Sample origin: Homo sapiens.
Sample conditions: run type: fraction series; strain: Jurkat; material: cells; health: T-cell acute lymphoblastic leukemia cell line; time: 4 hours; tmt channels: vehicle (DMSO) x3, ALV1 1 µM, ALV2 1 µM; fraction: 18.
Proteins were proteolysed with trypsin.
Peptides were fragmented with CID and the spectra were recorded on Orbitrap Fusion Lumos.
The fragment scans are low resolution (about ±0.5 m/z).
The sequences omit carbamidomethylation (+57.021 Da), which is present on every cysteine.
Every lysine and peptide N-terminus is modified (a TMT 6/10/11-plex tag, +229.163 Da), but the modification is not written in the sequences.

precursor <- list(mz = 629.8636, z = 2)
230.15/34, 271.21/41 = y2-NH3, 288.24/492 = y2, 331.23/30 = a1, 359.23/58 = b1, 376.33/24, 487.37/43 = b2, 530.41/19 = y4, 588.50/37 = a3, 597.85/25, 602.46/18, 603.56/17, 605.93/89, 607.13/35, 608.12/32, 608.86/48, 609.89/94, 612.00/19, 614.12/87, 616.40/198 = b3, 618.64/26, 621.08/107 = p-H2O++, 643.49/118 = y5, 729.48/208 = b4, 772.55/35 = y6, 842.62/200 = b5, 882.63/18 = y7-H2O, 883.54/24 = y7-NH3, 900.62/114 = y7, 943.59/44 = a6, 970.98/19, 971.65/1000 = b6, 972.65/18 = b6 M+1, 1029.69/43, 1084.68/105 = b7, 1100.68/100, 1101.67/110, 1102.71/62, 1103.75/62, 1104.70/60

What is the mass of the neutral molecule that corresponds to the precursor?
1257.713 Da, found by subtracting 1.00728 from the m/z and multiplying the difference by 2.

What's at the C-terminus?
Arginine (R).

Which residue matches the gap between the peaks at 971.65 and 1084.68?
With a residue mass of 113.08, leucine or isoleucine (L/I) matches the gap of 113.03.

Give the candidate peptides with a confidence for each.
EQEILELR (99%)